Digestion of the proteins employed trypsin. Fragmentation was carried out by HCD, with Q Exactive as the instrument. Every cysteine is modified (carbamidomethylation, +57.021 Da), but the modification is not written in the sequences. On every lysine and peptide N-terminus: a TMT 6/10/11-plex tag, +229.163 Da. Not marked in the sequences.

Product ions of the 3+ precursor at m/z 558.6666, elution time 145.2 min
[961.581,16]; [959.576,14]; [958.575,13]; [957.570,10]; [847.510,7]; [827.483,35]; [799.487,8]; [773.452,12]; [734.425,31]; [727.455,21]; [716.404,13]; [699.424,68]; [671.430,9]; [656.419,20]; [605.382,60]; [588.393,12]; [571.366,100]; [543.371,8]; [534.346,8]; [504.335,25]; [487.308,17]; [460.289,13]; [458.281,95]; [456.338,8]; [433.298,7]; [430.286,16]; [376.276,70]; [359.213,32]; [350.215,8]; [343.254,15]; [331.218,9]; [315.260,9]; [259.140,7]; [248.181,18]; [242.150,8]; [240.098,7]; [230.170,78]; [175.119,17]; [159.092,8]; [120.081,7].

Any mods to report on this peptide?
No modifications to list.

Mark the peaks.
[(230.17, "whole tag"), (242.15, "internal LQ"), (331.22, "a1"), (359.21, "b1"), (376.28, "y1"), (430.29, "a2"), (458.28, "b2"), (487.31, "y2-NH3"), (504.34, "y2"), (543.37, "a3"), (571.37, "b3"), (605.38, "y3"), (671.43, "a4"), (699.42, "b4"), (734.43, "y4"), (799.49, "a5"), (827.48, "b5"), (847.51, "y5")]

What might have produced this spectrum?
* EVLQQLETQK | 99%

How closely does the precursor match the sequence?
From the calculated m/z, 558.6661, an error of +0.9 ppm follows.